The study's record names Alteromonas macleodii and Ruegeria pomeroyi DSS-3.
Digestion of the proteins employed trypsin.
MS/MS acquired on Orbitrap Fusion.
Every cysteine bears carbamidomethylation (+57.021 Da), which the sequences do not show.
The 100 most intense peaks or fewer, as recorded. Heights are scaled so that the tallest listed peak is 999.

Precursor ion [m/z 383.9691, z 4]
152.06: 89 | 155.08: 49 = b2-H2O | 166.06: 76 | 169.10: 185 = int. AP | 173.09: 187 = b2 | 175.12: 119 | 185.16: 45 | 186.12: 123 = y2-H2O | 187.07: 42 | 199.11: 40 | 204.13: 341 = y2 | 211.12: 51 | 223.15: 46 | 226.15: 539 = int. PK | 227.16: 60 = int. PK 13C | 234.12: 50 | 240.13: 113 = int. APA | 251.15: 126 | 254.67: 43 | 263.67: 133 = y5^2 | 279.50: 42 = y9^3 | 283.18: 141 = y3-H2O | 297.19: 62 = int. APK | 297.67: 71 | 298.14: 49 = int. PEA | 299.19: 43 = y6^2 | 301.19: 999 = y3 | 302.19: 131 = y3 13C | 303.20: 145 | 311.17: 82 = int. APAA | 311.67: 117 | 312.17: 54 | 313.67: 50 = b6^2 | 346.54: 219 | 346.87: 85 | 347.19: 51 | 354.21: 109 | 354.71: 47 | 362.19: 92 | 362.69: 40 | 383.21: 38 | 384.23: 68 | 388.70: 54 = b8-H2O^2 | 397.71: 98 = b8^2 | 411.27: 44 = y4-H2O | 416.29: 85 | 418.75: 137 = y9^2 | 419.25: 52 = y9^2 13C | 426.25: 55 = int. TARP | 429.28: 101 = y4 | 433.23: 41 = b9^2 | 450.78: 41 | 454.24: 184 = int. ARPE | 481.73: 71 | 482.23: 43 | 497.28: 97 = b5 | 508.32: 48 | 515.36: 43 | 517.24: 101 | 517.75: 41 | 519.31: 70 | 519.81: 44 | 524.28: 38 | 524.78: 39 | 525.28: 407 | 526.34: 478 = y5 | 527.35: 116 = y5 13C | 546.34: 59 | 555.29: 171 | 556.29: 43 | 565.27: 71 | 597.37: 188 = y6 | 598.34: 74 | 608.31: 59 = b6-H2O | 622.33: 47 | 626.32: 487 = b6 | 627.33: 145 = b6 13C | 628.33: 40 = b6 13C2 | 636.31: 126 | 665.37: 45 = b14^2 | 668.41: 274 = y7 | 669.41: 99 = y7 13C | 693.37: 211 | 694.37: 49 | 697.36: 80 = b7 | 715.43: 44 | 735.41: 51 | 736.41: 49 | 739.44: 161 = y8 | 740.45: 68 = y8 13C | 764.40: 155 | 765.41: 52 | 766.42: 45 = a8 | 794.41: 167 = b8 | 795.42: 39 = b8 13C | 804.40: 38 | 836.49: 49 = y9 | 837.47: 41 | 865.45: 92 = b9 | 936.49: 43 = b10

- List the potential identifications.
  ATARPEAPAAAPKPGK
Confidence: near certain, 99%

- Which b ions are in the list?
  b2, b5, b6, b7, b8, b9, b10 and b14.

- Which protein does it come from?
  Uncharacterized protein (SPO1241, Q5LU18, Ruegeria pomeroyi), residues 27 to 42.